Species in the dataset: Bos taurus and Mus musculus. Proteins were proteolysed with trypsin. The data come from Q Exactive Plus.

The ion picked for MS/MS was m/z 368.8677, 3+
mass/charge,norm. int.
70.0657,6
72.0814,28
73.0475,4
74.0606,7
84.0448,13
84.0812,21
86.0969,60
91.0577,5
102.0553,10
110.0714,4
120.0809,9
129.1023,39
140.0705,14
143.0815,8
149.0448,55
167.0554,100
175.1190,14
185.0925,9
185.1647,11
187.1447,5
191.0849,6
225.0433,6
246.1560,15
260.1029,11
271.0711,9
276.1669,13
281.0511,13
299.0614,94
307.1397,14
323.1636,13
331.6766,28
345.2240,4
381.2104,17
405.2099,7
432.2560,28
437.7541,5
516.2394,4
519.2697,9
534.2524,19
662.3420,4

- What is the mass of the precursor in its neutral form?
  The m/z less the proton mass (1.00728), all multiplied by 3, is 1103.581 Da.

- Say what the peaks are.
  175.1190	y1
276.1669	y2
405.2099	y3
534.2524	y4
662.3420	y5
331.6766	y5(2+)
381.2104	y6(2+)
437.7541	y7(2+)
516.2394	y4-H2O
323.1636	y5-NH3(2+)
102.0553	a1
72.0814	V immonium
74.0606	T immonium
84.0448	E-H2O immonium
84.0812	K-NH3 immonium
86.0969	L/I immonium

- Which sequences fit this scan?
  ETLVKEETR
Assignment confidence: high

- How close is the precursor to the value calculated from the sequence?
  Referenced to the computed m/z of 368.8680, the error is -0.9 ppm.

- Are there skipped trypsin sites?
  The count is 1, after K5.